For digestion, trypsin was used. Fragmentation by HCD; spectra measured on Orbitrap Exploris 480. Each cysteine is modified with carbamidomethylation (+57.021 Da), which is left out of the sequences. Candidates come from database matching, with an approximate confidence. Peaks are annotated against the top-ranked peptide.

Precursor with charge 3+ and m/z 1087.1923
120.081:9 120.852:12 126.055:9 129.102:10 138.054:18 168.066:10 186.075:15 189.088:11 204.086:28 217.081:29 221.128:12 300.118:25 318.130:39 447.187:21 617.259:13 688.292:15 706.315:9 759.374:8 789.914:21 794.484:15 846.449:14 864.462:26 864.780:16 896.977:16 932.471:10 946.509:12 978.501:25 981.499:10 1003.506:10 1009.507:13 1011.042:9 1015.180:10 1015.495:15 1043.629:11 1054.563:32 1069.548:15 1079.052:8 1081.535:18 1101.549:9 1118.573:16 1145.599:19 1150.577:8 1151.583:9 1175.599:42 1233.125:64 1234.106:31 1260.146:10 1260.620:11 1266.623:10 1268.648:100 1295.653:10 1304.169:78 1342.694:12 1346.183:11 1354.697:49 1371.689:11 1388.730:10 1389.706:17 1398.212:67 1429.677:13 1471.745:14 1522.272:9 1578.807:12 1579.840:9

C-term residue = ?
Lysine, symbol K.

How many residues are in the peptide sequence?
Number of residues: 30.

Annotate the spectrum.
759.374 [y7+], 1101.549 [y10+], 1342.694 [y12+], 1578.807 [y14+], 789.914 [y14++], 846.449 [y15++], 896.977 [y16++], 946.509 [y17++], 1011.042 [y18++], 1054.563 [y19++], 1118.573 [y20++], 1175.599 [y21++], 1233.125 [y22++], 1268.648 [y23++], 1304.169 [y24++], 1354.697 [y25++], 1398.212 [y26++], 1471.745 [y27++], 1522.272 [y28++], 217.081 [b2+], 318.130 [b3+], 129.102 [y1-H2O+], 1295.653 [y24-NH3++], 1346.183 [y25-NH3++], 300.118 [b3-H2O+], 447.187 [b4-H2O+], 706.315 [b7-H2O+], 189.088 [a2+], 1081.535 [precursor-NH3+++], 120.081 [Imm-F]

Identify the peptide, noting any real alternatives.
SETFSTAADNQSEVTIHVLQGERPMAAQNK, 99%